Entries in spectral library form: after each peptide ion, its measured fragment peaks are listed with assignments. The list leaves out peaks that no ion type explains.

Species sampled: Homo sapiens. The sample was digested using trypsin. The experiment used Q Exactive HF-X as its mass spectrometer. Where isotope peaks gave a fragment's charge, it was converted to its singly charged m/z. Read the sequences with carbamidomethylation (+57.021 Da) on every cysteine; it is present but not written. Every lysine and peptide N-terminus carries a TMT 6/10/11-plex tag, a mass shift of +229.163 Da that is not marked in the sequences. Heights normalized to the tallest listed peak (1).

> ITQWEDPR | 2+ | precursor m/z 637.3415
112.087 0.019 "Imm-R-NH3"
157.109 0.012 "y1-H2O"
158.093 0.035 "y1-NH3"
159.092 0.016 "Imm-W"
175.119 0.293 "y1"
230.114 0.016 "internal-TQ"
230.171 0.320 "tag ion"
254.162 0.046 "y2-H2O"
255.146 0.098 "y2-NH3"
272.172 1.000 "y2"
315.260 0.089 "a1"
343.255 0.109 "b1"
444.303 0.056 "b2"
544.368 0.029 "a3"
554.351 0.016 "b3-H2O"
572.362 0.070 "b3"
730.446 0.021 "a4"
758.442 0.025 "b4"
887.485 0.033 "b5"
1002.512 0.122 "b6"
1273.678 0.019 "precursor"
How sure: 0.99

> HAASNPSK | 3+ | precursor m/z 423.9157
110.072 0.098 "Imm-H"
184.119 0.151 "b1(2+)"
219.637 0.397 "b2(2+)"
230.171 0.777 "tag ion"
255.156 0.162 "b3(2+)"
280.685 0.387 "y3(2+)"
289.666 0.073 "b4-H2O(2+)"
367.230 1.000 "b1"
376.277 0.391 "y1"
438.268 0.475 "b2"
463.309 0.879 "y2"
509.304 0.157 "b3"
560.362 0.604 "y3"
710.380 0.116 "b5"
How sure: 0.98

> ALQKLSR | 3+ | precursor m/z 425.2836
101.071 0.023 "Imm-Q"
112.087 0.059 "Imm-R-NH3"
158.093 0.079 "y1-NH3"
175.119 0.299 "y1"
230.171 0.430 "tag ion"
245.125 0.030 "y2-NH3"
262.152 0.024 "y2"
273.213 0.063 "a1"
301.208 0.090 "b1"
358.210 0.016 "y3-NH3"
375.236 0.018 "y3"
414.292 0.076 "b2"
542.351 0.051 "b3"
599.408 0.024 "internal-LQK"
860.554 0.016 "y5"
871.615 0.091 "a4"
899.610 0.278 "b4"
973.640 0.055 "y6"
984.699 0.078 "a5"
1012.693 0.076 "b5"
1071.733 0.031 "a6"
1099.722 0.049 "b6"
1273.839 1.000 "precursor"
How sure: 0.99

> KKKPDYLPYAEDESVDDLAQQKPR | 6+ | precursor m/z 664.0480
102.055 0.155 "Imm-E"
112.087 0.044 "Imm-R-NH3"
136.076 0.045 "Imm-Y"
159.113 0.096 "internal-SV-CO"
175.119 0.507 "y1"
187.108 0.033 "internal-SV"
199.072 0.049 "internal-ES-H2O"
201.087 0.033 "internal-AE"
217.082 0.048 "internal-ES"
227.067 0.044 "internal-ED-H2O"
230.171 0.241 "tag ion"
233.129 0.068 "internal-PY-CO"
245.077 0.068 "internal-ED"
255.146 0.039 "y2-NH3"
261.124 0.051 "internal-PY"
272.173 0.077 "y2"
332.161 0.035 "internal-PYA"
885.548 0.058 "y5"
956.586 0.156 "y6"
1069.671 0.267 "y7"
1184.698 0.244 "y8"
1299.725 0.505 "y9"
1301.948 0.035 "b3"
1398.794 0.147 "y10"
1485.826 0.167 "y11"
1514.028 0.847 "b5"
1596.856 0.033 "y12-H2O"
1649.097 0.035 "a6"
1677.092 0.358 "b6"
1729.896 0.039 "y13"
1762.181 0.421 "a7"
1790.176 1.000 "b7"
1887.229 0.263 "b8"
2022.297 0.181 "a9"
2050.293 0.354 "b9"
2121.330 0.186 "b10"
2250.374 0.096 "b11"
2365.401 0.216 "b12"
2494.443 0.039 "b13"
2563.464 0.039 "b14-H2O"
How sure: 0.99

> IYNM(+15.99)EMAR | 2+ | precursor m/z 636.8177
102.055 0.063 "Imm-E"
104.053 0.093 "Imm-M"
112.087 0.080 "Imm-R-NH3"
136.076 0.065 "Imm-Y"
158.093 0.127 "y1-NH3"
175.119 0.425 "y1"
229.130 0.102 "y2-NH3"
230.171 1.000 "tag ion"
246.157 0.144 "y2"
315.260 0.224 "a1"
343.255 0.204 "b1"
360.171 0.038 "y3-NH3"
377.197 0.143 "y3"
478.323 0.051 "a2"
506.241 0.051 "y4"
506.319 0.097 "b2"
589.279 0.030 "y5-CH4SO"
592.367 0.092 "a3"
620.362 0.159 "b3"
703.324 0.047 "y6-CH4SO"
703.399 0.109 "b4-CH4SO"
767.398 0.047 "b4"
832.443 0.252 "b5-CH4SO"
866.385 0.199 "y7-CH4SO"
896.441 0.031 "b5"
963.484 0.085 "b6-CH4SO"
1272.639 0.067 "precursor"
How sure: 0.99